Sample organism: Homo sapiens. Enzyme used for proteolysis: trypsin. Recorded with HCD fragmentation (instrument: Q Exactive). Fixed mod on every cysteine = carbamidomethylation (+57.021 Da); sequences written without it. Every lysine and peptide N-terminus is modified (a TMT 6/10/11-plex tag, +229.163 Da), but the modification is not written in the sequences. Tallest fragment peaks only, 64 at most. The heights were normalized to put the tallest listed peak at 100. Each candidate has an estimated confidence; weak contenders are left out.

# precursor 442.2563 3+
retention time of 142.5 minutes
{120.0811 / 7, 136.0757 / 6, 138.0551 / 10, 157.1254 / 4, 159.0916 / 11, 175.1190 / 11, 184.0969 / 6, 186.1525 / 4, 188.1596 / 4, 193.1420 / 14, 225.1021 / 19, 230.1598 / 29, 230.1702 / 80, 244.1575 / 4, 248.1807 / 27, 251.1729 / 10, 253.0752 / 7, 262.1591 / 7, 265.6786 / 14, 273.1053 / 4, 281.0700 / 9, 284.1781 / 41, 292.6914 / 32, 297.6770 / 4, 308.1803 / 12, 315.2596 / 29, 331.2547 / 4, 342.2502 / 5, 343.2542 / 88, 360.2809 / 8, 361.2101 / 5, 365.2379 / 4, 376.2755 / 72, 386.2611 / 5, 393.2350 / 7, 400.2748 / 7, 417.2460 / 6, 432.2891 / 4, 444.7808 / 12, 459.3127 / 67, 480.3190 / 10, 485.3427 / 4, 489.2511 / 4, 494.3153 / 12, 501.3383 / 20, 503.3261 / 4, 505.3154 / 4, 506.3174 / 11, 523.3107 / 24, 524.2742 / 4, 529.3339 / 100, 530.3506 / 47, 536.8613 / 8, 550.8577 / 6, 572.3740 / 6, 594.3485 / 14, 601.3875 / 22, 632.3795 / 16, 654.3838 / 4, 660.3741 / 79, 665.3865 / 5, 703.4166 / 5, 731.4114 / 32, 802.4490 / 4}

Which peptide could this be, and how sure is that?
{"LWMAAM[+15.9949]K": "99%"}

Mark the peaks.
529.3339 [b(2)], 343.2542 [b(1)], 230.1702 [tag ion], 660.3741 [b(3)], 376.2755 [y(1)], 459.3127 [y(2)-CH4SO], 530.3506 [y(3)-CH4SO], 731.4114 [b(4)], 230.1598 [y(2)-CH4SO²⁺], 315.2596 [a(1)], 523.3107 [y(2)], 601.3875 [y(4)-CH4SO], 501.3383 [a(2)], 632.3795 [a(3)], 265.6786 [y(3)-CH4SO²⁺], 594.3485 [y(3)], 159.0916 [imm(W)], 262.1591 [y(2)²⁺], 703.4166 [a(4)], 665.3865 [y(4)], 802.4490 [b(5)], 297.6770 [y(3)²⁺]

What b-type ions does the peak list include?
b1, b2, b3, b4 and b5.

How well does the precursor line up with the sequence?
m/z (calc) = 442.2556; error = +1.7 ppm.

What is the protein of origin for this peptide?
Glutathione S-transferase omega-1 (GSTO1, P78417), residues 201 to 207.

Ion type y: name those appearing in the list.
y1, y2, y3 and y4.